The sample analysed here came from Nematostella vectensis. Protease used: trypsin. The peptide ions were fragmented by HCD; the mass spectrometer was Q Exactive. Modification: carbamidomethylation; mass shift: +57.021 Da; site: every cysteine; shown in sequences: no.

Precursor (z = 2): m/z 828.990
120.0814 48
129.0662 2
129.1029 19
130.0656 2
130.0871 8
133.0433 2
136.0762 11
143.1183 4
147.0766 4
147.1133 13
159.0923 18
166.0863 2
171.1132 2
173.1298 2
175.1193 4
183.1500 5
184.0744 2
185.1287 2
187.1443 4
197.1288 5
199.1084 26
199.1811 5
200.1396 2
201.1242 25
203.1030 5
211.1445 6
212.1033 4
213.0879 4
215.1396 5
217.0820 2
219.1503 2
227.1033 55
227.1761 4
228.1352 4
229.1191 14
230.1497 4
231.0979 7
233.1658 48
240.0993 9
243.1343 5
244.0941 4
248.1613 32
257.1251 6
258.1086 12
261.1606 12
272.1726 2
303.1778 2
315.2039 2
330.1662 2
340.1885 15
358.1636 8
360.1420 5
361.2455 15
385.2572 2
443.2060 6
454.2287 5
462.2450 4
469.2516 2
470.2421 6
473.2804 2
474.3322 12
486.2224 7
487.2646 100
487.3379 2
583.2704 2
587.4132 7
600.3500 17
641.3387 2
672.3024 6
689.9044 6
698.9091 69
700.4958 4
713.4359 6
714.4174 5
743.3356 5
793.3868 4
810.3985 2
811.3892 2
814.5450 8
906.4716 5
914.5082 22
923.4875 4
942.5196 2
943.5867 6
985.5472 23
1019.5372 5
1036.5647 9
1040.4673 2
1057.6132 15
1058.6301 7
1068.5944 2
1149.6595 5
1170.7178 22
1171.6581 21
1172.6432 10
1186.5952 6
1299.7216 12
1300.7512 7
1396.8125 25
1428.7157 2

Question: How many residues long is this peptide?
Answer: 14 amino acid residues.

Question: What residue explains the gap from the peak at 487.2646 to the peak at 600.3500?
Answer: The step is 113.0854; leucine or isoleucine (L/I) has residue mass 113.0841 and matches it.

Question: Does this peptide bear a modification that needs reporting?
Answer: No modification to report.

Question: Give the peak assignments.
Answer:
m/z 147.1133: y_1+
m/z 248.1613: y_2+
m/z 361.2455: y_3+
m/z 474.3322: y_4+
m/z 587.4132: y_5+
m/z 700.4958: y_6+
m/z 814.5450: y_7+
m/z 943.5867: y_8+
m/z 1170.7178: y_10+
m/z 1396.8125: y_12+
m/z 698.9091: y_12++
m/z 261.1606: b_2+
m/z 487.2646: b_4+
m/z 600.3500: b_5+
m/z 129.1029: y_1-H2O+
m/z 130.0871: y_1-NH3+
m/z 230.1497: y_2-H2O+
m/z 689.9044: y_12-H2O++
m/z 469.2516: b_4-H2O+
m/z 233.1658: a_2+
m/z 183.1500: internal-IP-CO
m/z 187.1443: internal-IT-CO
m/z 197.1288: internal-IT-H2O
m/z 199.1084: internal-PE-CO
m/z 199.1811: internal-LL-CO
m/z 200.1396: internal-LN-CO
m/z 211.1445: internal-IP
m/z 215.1396: internal-IT
m/z 227.1033: internal-PE
m/z 227.1761: internal-LL
m/z 228.1352: internal-LN
m/z 243.1343: internal-EL
m/z 244.0941: internal-NE
m/z 340.1885: internal-IPE
m/z 454.2287: internal-PELN
m/z 486.2224: internal-ELNE
m/z 583.2704: internal-PELNE
m/z 120.0814: imm(F)

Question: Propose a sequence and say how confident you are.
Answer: FIPELNENLLLITK
P(correct): 99%

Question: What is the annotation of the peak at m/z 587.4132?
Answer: Peak at m/z 587.4132, assigned y_5+: the last 5 residues (LLITK), charge 1+.

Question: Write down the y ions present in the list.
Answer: y1, y2, y3, y4, y5, y6, y7, y8, y10 and y12.